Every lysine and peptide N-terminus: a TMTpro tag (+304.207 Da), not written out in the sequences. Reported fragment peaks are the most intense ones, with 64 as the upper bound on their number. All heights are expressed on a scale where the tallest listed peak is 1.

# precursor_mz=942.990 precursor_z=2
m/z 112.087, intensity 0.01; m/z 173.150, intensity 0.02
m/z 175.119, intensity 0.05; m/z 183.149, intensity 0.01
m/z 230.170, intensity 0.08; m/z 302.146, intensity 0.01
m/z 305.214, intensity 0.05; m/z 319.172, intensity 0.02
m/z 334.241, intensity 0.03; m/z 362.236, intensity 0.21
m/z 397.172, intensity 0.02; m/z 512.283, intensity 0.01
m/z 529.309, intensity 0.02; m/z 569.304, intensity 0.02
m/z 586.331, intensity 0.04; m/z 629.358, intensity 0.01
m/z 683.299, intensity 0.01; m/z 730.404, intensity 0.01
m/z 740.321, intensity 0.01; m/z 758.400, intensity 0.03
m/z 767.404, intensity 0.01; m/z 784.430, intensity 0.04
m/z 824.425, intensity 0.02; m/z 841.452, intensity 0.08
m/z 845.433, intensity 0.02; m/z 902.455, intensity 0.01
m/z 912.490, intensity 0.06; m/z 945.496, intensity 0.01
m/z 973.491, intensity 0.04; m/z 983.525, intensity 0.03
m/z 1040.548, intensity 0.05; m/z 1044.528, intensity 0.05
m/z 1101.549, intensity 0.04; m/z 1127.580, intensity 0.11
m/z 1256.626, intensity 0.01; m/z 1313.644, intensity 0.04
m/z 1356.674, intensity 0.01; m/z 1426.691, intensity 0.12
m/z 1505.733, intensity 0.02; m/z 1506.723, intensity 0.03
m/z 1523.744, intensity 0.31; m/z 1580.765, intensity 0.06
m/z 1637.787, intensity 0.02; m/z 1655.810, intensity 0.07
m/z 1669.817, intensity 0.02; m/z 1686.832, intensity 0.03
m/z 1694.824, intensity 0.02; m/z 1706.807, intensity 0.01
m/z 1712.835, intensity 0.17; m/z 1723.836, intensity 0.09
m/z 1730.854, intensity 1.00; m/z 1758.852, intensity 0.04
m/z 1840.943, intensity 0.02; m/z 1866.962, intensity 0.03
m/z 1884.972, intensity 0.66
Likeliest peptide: GPP[Oxidation]GESGAAGPTGPIGSR [0.90]
Modifications: oxidation on P3 | Calculated mass: 1883.9662 Da | Share of listed intensity explained: 58% | Bond coverage: 14 of 17 | Precursor neutral mass: 1883.965 Da | Order not fixed by the main ion series: P11-T12, P14-I15, G16-S17
Fragment annotation: 112.087: immonium R-NH3 | 175.119: y1 | 302.146: y3-NH3 | 305.214: intact tag | 319.172: y3 | 334.241: a1 | 362.236: b1 | 397.172: internal PP[Oxidation]GE | 512.283: y5-NH3 | 529.309: y5 | 569.304: y6-NH3 | 586.331: y6 | 629.358: b4 | 730.404: a5 | 758.400: b5 | 767.404: y8-NH3 | 784.430: y8 | 824.425: y9-NH3 | 841.452: y9 | 845.433: b6 | 902.455: b7 | 912.490: y10 | 945.496: a8 | 973.491: b8 | 983.525: y11 | 1040.548: y12 | 1044.528: b9 | 1101.549: b10 | 1127.580: y13 | 1256.626: y14 | 1313.644: y15 | 1356.674: b13 | 1426.691: y16 | 1505.733: y17-H2O | 1506.723: y17-NH3 | 1523.744: y17 | 1884.972: parent

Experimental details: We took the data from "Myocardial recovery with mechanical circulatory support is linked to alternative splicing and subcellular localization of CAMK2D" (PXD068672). The specimen is from Homo sapiens. Recorded for this sample: material: left ventricular myocardium. The peptides come from proteins digested with trypsin. Instrument for these spectra: Q Exactive HF-X. These are deconvoluted peaks, so an ion of higher charge, the precursor included, can appear at its 1+ m/z.